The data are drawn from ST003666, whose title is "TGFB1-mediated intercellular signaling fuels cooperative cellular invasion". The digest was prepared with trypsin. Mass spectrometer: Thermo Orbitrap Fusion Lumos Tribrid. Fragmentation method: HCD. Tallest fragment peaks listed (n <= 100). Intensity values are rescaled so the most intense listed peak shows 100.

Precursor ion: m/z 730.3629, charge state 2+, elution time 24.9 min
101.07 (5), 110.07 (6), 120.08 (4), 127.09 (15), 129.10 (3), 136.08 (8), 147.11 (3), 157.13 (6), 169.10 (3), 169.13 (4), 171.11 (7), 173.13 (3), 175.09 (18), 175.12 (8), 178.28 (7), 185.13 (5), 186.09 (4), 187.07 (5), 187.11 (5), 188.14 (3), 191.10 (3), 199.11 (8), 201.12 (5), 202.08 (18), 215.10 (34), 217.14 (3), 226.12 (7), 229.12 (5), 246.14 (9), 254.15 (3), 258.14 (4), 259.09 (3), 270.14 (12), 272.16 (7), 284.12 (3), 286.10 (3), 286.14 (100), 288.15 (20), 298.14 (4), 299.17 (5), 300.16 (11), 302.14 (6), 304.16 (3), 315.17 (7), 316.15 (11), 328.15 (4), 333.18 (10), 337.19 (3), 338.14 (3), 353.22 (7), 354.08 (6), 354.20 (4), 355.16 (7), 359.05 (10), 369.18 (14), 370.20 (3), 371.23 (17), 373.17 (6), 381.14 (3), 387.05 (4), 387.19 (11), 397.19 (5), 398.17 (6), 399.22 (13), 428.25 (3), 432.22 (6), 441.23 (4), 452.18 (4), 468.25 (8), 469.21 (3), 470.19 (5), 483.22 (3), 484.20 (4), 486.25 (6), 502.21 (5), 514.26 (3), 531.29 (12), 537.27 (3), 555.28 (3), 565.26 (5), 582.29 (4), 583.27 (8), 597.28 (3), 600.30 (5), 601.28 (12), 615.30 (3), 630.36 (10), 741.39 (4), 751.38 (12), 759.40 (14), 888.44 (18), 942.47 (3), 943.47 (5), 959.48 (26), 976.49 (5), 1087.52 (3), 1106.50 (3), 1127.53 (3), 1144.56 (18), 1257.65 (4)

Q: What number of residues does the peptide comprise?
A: 13 residues long.

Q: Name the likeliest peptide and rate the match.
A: AMLGQAEEVVQER, probability 99%

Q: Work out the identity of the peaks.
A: 959.48 (y_8) | 1144.56 (y_10) | 175.09 (a_2) | 888.44 (y_7) | 759.40 (y_6) | 531.29 (y_4) | 630.36 (y_5) | 175.12 (y_1) | 432.22 (y_3) | 101.07 (immonium Q) | 741.39 (y_6-H2O) | 1127.53 (y_10-NH3) | 304.16 (y_2) | 514.26 (y_4-NH3)

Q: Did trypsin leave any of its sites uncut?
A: Missed sites: 0.

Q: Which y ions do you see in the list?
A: y1, y2, y3, y4, y5, y6, y7, y8 and y10.

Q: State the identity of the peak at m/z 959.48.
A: m/z 959.48, ion y_8, the last 8 residues (AEEVVQER), charge 1+.

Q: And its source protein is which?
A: T-complex protein 1 subunit alpha (TCP1, P17987), residues 343 to 355.